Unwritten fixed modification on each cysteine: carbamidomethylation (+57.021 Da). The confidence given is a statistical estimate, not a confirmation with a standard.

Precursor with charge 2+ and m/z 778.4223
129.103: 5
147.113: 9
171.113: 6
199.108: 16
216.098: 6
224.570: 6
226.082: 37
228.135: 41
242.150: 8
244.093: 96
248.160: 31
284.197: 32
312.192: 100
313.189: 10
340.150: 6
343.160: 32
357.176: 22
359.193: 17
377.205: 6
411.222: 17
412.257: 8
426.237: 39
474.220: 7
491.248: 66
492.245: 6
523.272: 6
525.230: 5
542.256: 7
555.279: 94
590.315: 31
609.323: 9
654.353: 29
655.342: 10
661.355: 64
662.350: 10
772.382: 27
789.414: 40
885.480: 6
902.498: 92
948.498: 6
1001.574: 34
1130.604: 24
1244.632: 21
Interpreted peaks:
* 312.192 = b3+
* 244.093 = int NE
* 555.279 = b5+
* 902.498 = y8+
* 491.248 = y4+
* 661.355 = y6+
* 228.135 = int LN
* 789.414 = y7+
* 426.237 = b4+
* 226.082 = int NE-H2O
* 1001.574 = y9+
* 343.160 = int NEV
* 284.197 = a3+
* 590.315 = y5+
* 248.160 = y2+
* 654.353 = b6+
* 772.382 = y7-NH3+
* 1130.604 = y10+
* 357.176 = int LNE
* 359.193 = y3-H2O+
* 199.108 = b2+
* 313.189 = int LQA
* 147.113 = y1+
* 242.150 = int LQ
* 412.257 = int VLQA
* 474.220 = y4-NH3+
* 171.113 = a2+
* 216.098 = int NE-CO
* 885.480 = y8-NH3+
* 377.205 = y3+
* 129.103 = y1-H2O+
Hits: {"[+27.9949]-GLLNEVLQAVNETK": "90%"}
Mods: formylation on the N-terminus | Elemental formula: C67H114N18O24 | Calculated monoisotopic mass: 1554.8253 Da | Precursor mass error: +3.0 ppm | Matched intensity: 91% | Bonds covered: 12 of 13 | From protein: GTP pyrophosphokinase (relA, O54408) | Taxon: Bacillus subtilis | Residues the ladder does not order: G1-L2

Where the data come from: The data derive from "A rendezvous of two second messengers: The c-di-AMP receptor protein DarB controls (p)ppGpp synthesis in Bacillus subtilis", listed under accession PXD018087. The biological material was derived from Bacillus subtilis subsp. subtilis str. 168. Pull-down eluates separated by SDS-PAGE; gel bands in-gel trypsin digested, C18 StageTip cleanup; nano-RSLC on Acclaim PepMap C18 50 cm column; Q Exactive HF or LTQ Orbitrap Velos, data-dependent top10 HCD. Conditions of this sample: strain: 168; material: affinity pull-down eluate; extract: SDS-PAGE gel band, in-gel trypsin digest. Proteins were subjected to digestion with trypsin. Precursors were fragmented using HCD.